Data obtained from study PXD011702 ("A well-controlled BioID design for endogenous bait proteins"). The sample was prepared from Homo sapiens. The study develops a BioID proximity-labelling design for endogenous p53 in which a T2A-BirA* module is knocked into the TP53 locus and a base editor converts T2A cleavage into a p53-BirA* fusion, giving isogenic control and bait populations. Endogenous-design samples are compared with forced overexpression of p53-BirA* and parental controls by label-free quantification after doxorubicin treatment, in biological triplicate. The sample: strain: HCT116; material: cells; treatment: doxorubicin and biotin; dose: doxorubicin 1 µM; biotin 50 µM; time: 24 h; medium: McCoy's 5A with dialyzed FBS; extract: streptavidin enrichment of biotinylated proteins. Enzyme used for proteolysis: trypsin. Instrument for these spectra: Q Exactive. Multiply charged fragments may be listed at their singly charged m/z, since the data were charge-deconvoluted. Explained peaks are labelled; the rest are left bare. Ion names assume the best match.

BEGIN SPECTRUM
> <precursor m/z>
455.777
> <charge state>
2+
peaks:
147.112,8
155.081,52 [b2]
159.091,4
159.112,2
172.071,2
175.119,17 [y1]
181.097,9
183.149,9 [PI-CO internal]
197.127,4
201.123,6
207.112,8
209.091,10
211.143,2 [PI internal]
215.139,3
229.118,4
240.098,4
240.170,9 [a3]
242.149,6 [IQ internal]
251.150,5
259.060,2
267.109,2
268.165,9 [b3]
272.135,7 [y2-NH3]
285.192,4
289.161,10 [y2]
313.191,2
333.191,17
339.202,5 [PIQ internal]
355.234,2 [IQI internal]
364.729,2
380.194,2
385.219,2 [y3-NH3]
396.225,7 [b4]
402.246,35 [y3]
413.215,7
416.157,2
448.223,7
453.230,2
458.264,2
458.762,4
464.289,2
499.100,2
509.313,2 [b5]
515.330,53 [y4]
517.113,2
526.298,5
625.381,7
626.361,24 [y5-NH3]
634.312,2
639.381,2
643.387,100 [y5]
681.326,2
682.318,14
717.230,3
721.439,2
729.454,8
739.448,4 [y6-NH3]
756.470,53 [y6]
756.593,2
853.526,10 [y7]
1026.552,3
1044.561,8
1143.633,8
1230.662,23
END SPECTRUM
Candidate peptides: {"GPIQILNR": 0.99}
PTMs: none | Theoretical neutral mass: 909.5396 Da | Species: Homo sapiens | Observed mass: 909.539 Da